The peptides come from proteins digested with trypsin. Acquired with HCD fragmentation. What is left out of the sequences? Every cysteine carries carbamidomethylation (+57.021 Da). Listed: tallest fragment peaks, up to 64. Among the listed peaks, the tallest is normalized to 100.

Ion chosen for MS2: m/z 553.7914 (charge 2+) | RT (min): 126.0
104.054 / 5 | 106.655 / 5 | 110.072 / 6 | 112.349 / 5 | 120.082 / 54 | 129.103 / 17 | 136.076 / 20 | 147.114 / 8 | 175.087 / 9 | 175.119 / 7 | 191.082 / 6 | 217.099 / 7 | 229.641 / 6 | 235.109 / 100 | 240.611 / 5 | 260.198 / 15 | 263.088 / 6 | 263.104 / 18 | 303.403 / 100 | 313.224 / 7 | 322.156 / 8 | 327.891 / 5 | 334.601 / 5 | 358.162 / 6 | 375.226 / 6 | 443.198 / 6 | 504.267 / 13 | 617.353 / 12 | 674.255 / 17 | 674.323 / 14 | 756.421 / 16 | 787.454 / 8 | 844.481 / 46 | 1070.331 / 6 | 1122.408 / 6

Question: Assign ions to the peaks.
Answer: 147.114 (y1+); 260.198 (y2+); 375.226 (y3+); 504.267 (y4+); 617.353 (y5+); 787.454 (y7+); 844.481 (y8+); 263.104 (b2+); 129.103 (y1-H2O+); 235.109 (a2+); 358.162 (internal IED); 120.082 (imm. F)

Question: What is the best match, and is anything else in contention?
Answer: DFGGLIEDLK (prob. 99%)

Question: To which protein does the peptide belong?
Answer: Aspartate aminotransferase (Got2-RA, H5V866), residues 192 to 201 (shared; other genes: 1).

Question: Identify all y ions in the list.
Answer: y1, y2, y3, y4, y5, y7 and y8.

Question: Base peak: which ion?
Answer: m/z 235.109 is identified as a2+, representing the first 2 residues (DF), charge 1+, minus CO.